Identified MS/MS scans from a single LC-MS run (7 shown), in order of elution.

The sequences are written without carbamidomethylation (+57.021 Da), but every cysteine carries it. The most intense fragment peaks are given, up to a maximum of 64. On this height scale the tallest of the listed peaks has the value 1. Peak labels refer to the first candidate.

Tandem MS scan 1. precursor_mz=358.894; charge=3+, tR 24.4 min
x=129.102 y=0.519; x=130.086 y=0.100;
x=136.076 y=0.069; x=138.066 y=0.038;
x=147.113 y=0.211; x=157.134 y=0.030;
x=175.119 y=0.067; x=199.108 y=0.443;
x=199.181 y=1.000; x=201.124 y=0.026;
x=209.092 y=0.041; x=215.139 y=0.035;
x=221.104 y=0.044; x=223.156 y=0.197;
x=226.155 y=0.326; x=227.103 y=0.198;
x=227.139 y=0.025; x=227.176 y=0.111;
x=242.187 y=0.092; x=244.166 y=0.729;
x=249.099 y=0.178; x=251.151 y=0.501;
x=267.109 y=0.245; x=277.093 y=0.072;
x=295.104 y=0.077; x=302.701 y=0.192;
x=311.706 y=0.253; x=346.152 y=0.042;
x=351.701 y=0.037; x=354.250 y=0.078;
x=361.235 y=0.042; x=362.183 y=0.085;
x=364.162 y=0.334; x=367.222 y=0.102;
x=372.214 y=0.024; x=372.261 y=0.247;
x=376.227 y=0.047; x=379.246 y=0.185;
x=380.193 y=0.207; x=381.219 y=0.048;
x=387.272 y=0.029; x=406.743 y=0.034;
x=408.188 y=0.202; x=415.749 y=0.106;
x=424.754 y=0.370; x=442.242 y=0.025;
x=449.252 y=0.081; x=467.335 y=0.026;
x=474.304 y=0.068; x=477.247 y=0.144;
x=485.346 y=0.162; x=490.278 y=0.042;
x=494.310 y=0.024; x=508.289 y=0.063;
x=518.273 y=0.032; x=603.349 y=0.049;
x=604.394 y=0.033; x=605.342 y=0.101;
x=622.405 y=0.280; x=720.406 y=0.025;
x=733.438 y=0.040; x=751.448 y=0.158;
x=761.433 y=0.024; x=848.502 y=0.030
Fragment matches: 147.113 is y1; 244.166 is y2; 372.261 is y3; 485.346 is y4; 622.405 is y5; 311.706 is y5 2+; 751.448 is y6; 376.227 is y6 2+; 848.502 is y7; 424.754 is y7 2+; 227.176 is b2; 129.102 is y1-H2O; 130.086 is y1-NH3; 226.155 is y2-H2O; 227.139 is y2-NH3; 354.250 is y3-H2O; 467.335 is y4-H2O; 733.438 is y6-H2O; 367.222 is y6-H2O 2+; 415.749 is y7-H2O 2+; 199.181 is a2; 199.108 is internal-PE-CO; 209.092 is internal-PE-H2O; 223.156 is internal-HL-CO; 227.103 is internal-PE; 242.187 is internal-LK; 249.099 is internal-EH-H2O; 251.151 is internal-HL; 267.109 is internal-EH; 346.152 is internal-PEH-H2O; 362.183 is internal-EHL-H2O; 364.162 is internal-PEH; 379.246 is internal-HLK; 380.193 is internal-EHL; 477.247 is internal-IPEH; 508.289 is internal-EHLK; 605.342 is internal-PEHLK
Peptide call: IIPEHLKPK (99%)
Calculated mass: 1073.6597 Da; Matched intensity: 84%; Organism: Sulfurospirillum multivorans; Residues whose order the peaks leave open: none

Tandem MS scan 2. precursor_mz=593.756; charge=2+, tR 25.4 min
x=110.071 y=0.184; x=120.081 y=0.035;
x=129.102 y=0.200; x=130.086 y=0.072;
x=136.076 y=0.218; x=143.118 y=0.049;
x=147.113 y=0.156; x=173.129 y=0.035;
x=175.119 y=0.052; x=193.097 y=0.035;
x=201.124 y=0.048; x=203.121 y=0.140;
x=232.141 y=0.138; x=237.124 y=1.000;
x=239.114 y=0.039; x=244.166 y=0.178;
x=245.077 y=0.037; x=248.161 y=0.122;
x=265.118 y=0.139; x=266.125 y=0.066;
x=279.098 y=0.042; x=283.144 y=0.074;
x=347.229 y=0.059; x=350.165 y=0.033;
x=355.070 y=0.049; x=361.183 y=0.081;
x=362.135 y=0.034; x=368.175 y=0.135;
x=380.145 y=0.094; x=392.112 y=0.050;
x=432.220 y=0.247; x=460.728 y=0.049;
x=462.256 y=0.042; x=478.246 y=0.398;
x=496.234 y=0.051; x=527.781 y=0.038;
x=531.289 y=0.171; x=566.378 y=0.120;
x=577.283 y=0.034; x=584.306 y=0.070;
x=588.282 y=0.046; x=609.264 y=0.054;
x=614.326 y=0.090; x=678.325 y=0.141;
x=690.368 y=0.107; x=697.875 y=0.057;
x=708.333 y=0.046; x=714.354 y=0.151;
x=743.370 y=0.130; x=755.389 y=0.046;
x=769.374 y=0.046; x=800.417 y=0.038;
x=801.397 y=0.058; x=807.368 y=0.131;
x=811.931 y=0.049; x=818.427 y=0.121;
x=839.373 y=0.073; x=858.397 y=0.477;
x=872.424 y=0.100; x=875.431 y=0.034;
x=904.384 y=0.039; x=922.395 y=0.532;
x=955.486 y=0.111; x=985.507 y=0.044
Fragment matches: 175.119 is y1; 232.141 is y2; 361.183 is y3; 432.220 is y4; 531.289 is y5; 678.325 is y6; 807.368 is y7; 922.395 is y8; 265.118 is b2; 380.145 is b3; 614.326 is y6-CH4SO; 743.370 is y7-CH4SO; 858.397 is y8-CH4SO; 904.384 is y8-H2O; 362.135 is b3-H2O; 237.124 is a2; 245.077 is internal-DE; 279.098 is internal-YD; 392.112 is internal-DEM(ox); 136.076 is immonium Y
Peptide call: TYDEM(ox)VAEGR (99%)
Calculated mass: 1185.4972 Da; Matched intensity: 51%; Organism: Sulfurospirillum multivorans; Residues whose order the peaks leave open: T1-Y2
Further peaks fit a co-eluting peptide: MVHQLDDVTK (2+, m/z 593.30): 147.113 is y1; 248.161 is y2; 347.229 is y3; 368.175 is b3; 462.256 is y4; 496.234 is b4; 577.283 is y5; 690.368 is y6; 818.427 is y7; 839.373 is b7; 955.486 is y8

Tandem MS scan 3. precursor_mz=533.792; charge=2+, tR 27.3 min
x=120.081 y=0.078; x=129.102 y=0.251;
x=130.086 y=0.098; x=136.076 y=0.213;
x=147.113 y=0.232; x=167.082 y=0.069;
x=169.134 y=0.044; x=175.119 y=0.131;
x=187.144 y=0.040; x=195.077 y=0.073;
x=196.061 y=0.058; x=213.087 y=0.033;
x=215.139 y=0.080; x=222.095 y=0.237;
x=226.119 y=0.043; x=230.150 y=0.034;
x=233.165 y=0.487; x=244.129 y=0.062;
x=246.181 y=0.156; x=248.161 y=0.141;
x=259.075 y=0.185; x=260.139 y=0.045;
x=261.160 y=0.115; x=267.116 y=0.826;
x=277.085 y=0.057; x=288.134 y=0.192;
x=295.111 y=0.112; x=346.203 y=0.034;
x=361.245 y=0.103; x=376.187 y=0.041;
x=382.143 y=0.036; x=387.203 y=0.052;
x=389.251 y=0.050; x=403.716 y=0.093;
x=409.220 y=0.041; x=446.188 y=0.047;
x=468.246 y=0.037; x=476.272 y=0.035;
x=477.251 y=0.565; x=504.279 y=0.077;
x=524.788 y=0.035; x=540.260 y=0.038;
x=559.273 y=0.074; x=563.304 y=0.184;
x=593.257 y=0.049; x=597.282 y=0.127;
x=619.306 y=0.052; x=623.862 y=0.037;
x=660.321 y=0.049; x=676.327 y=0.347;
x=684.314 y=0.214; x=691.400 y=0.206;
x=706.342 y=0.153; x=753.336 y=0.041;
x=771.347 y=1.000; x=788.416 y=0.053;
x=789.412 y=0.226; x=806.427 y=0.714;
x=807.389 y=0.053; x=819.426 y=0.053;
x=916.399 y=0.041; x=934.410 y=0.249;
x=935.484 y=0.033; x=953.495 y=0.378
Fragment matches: 147.113 is y1; 248.161 is y2; 361.245 is y3; 476.272 is y4; 563.304 is y5; 691.400 is y6; 346.203 is y6 2+; 806.427 is y7; 403.716 is y7 2+; 953.495 is y8; 477.251 is y8 2+; 261.160 is b2; 376.187 is b3; 504.279 is b4; 706.342 is b6; 819.426 is b7; 129.102 is y1-H2O; 130.086 is y1-NH3; 230.150 is y2-H2O; 788.416 is y7-H2O; 935.484 is y8-H2O; 468.246 is y8-H2O 2+; 244.129 is b4-NH3 2+; 233.165 is a2; 524.788 is precursor-H2O 2+; 187.144 is internal-IT-CO; 215.139 is internal-IT; 446.188 is internal-DKSD; 120.081 is immonium F
Peptide call: IFDKSDITK (99%)
Calculated mass: 1065.5706 Da; Matched intensity: 46%; Residues whose order the peaks leave open: none

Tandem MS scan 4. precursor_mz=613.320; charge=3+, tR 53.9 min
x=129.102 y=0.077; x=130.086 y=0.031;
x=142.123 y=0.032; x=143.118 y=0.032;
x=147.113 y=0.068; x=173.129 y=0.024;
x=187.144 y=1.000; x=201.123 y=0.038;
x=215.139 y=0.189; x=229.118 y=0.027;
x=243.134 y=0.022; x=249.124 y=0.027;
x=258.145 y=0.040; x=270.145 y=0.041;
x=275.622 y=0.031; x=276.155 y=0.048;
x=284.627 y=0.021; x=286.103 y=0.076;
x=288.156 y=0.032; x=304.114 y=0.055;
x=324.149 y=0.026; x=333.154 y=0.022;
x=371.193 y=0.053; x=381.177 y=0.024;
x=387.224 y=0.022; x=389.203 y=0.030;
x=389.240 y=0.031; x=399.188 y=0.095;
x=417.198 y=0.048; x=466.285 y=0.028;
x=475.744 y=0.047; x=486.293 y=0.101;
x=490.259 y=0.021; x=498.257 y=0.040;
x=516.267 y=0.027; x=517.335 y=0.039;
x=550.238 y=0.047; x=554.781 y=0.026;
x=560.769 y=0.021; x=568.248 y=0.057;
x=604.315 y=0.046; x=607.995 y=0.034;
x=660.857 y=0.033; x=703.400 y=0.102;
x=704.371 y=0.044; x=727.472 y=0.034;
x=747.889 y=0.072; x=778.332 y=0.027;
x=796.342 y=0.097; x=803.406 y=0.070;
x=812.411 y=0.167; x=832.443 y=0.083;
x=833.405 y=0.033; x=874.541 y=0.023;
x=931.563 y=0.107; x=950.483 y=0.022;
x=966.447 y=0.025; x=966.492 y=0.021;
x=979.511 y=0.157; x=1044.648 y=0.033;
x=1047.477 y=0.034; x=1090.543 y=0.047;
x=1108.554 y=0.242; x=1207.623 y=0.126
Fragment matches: 147.113 is y1; 276.155 is y2; 389.240 is y3; 517.335 is y4; 703.400 is y6; 832.443 is y7; 979.511 is y8; 490.259 is y8 2+; 1108.554 is y9; 554.781 is y9 2+; 1207.623 is y10; 604.315 is y10 2+; 660.857 is y11 2+; 704.371 is y12 2+; 747.889 is y13 2+; 812.411 is y14 2+; 215.139 is b2; 129.102 is y1-H2O; 130.086 is y1-NH3; 258.145 is y2-H2O; 1090.543 is y9-H2O; 803.406 is y14-H2O 2+; 187.144 is a2; 173.129 is internal-SL-CO; 201.123 is internal-SL; 229.118 is internal-VE; 243.134 is internal-IE; 270.145 is internal-SSL-H2O; 286.103 is internal-ESS-H2O; 288.156 is internal-SSL; 304.114 is internal-ESS; 387.224 is internal-SSLV; 417.198 is internal-IESS
Peptide call: TIESSLVEFEGEKIEK (99%)
Calculated mass: 1836.9357 Da; Matched intensity: 72%; Organism: Sulfurospirillum multivorans; Residues whose order the peaks leave open: T1-I2, G11-E12

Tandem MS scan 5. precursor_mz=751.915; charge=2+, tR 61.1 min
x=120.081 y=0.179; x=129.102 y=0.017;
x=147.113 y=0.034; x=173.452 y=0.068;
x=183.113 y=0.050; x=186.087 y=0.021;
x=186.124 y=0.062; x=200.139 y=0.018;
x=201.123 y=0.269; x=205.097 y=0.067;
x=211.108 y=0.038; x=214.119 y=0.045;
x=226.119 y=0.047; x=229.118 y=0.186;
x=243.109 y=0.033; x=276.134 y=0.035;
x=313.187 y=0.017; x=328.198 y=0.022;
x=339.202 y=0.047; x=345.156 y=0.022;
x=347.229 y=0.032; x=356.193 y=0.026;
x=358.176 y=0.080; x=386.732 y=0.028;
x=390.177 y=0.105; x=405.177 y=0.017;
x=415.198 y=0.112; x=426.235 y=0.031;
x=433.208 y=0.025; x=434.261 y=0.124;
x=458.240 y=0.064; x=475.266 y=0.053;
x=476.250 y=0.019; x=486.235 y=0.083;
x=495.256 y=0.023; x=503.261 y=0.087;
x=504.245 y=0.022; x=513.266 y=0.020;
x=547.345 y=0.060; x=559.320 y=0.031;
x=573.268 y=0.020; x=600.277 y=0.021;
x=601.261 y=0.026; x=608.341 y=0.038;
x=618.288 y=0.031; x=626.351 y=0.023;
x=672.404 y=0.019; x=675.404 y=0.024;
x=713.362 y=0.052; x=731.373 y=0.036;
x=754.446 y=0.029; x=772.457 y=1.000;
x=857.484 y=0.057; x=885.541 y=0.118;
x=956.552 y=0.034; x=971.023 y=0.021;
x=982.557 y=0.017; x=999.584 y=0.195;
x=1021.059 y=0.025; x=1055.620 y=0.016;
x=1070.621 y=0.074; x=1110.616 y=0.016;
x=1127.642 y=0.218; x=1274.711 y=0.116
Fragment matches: 147.113 is y1; 347.229 is y3; 434.261 is y4; 547.345 is y5; 675.404 is y6; 772.457 is y7; 386.732 is y7 2+; 885.541 is y8; 999.584 is y9; 1070.621 is y10; 1127.642 is y11; 1274.711 is y12; 229.118 is b2; 433.208 is b4; 504.245 is b5; 618.288 is b6; 731.373 is b7; 129.102 is y1-H2O; 754.446 is y7-H2O; 982.557 is y9-NH3; 1110.616 is y11-NH3; 211.108 is b2-H2O; 358.176 is b3-H2O; 415.198 is b4-H2O; 486.235 is b5-H2O; 600.277 is b6-H2O; 601.261 is b6-NH3; 713.362 is b7-H2O; 201.123 is a2; 476.250 is a5; 186.087 is internal-AN; 205.097 is internal-FG; 226.119 is internal-PQ; 243.109 is internal-GAN; 276.134 is internal-FGA; 339.202 is internal-IPQ; 356.193 is internal-GANI; 390.177 is internal-FGAN; 426.235 is internal-PQIS; 513.266 is internal-PQISS; 626.351 is internal-PQISSI; 120.081 is immonium F
Peptide call: EVFGANIPQISSIK (99%)
Calculated mass: 1501.8140 Da; Matched intensity: 82%; Organism: Sulfurospirillum multivorans; Residues whose order the peaks leave open: E1-V2, S12-I13
Further peaks fit a co-eluting peptide: NVVTIQGDDKQVVGQIAAEIR (3+, m/z 751.75): 214.119 is b2; 313.187 is b3; 559.320 is y5; 672.404 is y6; 857.484 is y8; 956.552 is y9; 1055.620 is y10

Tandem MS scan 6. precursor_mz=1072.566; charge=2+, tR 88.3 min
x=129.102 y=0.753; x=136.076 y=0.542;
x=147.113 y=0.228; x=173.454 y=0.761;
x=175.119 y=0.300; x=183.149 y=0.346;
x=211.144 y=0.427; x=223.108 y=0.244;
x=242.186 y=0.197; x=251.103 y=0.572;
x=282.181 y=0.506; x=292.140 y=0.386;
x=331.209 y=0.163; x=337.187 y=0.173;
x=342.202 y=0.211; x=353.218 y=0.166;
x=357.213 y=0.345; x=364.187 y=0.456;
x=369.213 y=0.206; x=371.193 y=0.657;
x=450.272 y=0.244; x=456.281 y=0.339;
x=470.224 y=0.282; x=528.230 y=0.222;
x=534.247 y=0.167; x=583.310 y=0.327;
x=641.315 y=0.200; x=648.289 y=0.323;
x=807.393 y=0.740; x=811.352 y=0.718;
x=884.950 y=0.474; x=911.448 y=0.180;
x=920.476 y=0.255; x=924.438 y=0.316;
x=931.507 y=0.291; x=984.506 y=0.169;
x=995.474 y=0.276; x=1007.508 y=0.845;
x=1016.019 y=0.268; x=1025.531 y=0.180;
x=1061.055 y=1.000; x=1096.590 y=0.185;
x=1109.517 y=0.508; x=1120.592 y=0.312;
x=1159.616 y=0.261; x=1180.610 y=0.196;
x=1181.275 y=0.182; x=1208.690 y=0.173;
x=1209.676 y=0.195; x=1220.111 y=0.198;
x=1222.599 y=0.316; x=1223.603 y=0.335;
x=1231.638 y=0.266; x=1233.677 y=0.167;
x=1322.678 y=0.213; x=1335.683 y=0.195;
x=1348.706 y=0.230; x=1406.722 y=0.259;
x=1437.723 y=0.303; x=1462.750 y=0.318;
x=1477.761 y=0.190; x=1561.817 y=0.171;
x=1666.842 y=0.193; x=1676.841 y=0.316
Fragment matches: 147.113 is y1; 807.393 is y7; 920.476 is y8; 1007.508 is y9; 1120.592 is y10; 1233.677 is y11; 1348.706 is y12; 1462.750 is y13; 1561.817 is y14; 1676.841 is y15; 1016.019 is y19 2+; 211.144 is b2; 282.181 is b3; 369.213 is b4; 583.310 is b6; 911.448 is b9; 129.102 is y1-H2O; 242.186 is y2-H2O; 450.272 is b5-H2O; 183.149 is a2; 342.202 is internal-DLI; 470.224 is internal-PASVD
Peptide call: LPASVDVNDLISIGTEEMIK (99%)
Calculated mass: 2143.1082 Da; Matched intensity: 36%; Organism: Sulfurospirillum multivorans; Residues whose order the peaks leave open: G14-I19

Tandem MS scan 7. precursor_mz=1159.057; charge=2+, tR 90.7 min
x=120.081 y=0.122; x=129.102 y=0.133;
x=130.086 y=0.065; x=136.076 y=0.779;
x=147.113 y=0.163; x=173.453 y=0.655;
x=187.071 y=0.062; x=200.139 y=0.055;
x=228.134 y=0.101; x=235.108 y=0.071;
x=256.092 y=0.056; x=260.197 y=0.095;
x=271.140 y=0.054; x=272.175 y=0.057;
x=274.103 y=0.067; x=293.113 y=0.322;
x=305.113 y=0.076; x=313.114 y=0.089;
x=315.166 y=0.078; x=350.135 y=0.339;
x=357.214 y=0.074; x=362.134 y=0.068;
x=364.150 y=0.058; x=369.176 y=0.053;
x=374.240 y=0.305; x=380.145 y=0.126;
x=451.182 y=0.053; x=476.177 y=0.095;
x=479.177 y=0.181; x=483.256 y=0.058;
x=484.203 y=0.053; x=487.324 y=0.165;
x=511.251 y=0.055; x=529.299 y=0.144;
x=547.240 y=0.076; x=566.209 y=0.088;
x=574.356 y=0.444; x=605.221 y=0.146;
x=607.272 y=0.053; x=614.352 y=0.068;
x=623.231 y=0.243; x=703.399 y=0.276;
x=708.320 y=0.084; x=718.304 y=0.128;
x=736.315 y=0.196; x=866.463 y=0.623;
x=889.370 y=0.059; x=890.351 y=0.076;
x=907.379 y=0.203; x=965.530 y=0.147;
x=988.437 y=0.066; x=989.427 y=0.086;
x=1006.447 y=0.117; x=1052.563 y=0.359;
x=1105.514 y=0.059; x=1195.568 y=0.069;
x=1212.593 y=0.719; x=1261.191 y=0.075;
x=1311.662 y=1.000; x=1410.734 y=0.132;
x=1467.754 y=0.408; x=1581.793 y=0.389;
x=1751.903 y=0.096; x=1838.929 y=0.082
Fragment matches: 147.113 is y1; 260.197 is y2; 374.240 is y3; 487.324 is y4; 574.356 is y5; 703.399 is y6; 866.463 is y7; 965.530 is y8; 1052.563 is y9; 1212.593 is y10; 1311.662 is y11; 1410.734 is y12; 1467.754 is y13; 1581.793 is y14; 1751.903 is y16; 1838.929 is y17; 187.071 is b2; 350.135 is b3; 479.177 is b4; 566.209 is b5; 623.231 is b6; 736.315 is b7; 907.379 is b9; 1006.447 is b10; 1105.514 is b11; 129.102 is y1-H2O; 130.086 is y1-NH3; 357.214 is y3-NH3; 1195.568 is y10-NH3; 605.221 is b6-H2O; 718.304 is b7-H2O; 889.370 is b9-H2O; 890.351 is b9-NH3; 988.437 is b10-H2O; 989.427 is b10-NH3; 451.182 is a4; 708.320 is a7; 200.139 is internal-LN-CO; 228.134 is internal-LN; 235.108 is internal-AY; 256.092 is internal-ESG-H2O; 271.140 is internal-NGV; 274.103 is internal-ESG; 293.113 is internal-YE; 315.166 is internal-SLN; 362.134 is internal-YES-H2O; 364.150 is internal-AYE; 380.145 is internal-YES; 136.076 is immonium Y
Peptide call: DAYESGLNGVVCSVYESLNIK (99%)
Calculated mass: 2316.0944 Da; Matched intensity: 85%; Organism: Sulfurospirillum multivorans; Residues whose order the peaks leave open: D1-A2

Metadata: Organisms in this study: Sulfurospirillum multivorans and Sulfurospirillum cavolei NBRC 109482. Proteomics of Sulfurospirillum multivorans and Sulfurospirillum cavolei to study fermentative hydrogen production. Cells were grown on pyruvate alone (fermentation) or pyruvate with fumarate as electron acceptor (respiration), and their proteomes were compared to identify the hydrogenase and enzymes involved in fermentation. Sample conditions: material: cells; extract: crude extract, short SDS gel cleanup. The peptides come from proteins digested with trypsin. The instrument was Orbitrap Fusion, and the fragmentation method was HCD.